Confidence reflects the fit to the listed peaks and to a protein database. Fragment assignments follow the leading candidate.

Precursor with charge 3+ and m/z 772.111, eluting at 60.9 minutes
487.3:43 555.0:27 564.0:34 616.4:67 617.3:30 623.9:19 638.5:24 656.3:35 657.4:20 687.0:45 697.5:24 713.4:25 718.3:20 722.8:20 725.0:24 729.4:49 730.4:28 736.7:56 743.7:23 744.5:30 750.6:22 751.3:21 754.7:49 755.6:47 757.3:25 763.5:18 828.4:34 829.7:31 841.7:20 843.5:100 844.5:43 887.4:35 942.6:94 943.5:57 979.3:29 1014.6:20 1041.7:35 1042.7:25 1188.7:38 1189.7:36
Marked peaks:
y4	487.3
y5	616.4
y6	729.4
y7	843.5
y8	942.6
y9	1041.7
y10	1188.7
y18++	979.3
y20+++	725.0
b7	656.3
b8	713.4
b9	828.4
b12++	564.0
b15++	736.7
b12-H2O++	555.0
b14++ or y19+++	687.0
y5 13C	617.3
b7 13C	657.4
y6 13C	730.4
y7 13C	844.5
y8 13C	943.5
y9 13C	1042.7
Best hit: AANTGKIGDGKIFVVNLEQAIR 99%
Modifications: none
Chemical formula: C102H172N30O31
Backbone bonds with an ion: 12 of 21
Residues whose order the peaks leave open: N3-T4, G5-I7, G10-I12, Q19-R22

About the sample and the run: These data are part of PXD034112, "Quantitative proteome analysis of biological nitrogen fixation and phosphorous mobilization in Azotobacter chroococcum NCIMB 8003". The sample: organism: Azotobacter chroococcum; strain: NCIMB 8003; material: cells. Proteins were proteolysed with trypsin. The mass spectrometer used was Orbitrap Fusion, with CID as the fragmentation method. Fragment masses are of low resolution, good to about 0.5 m/z.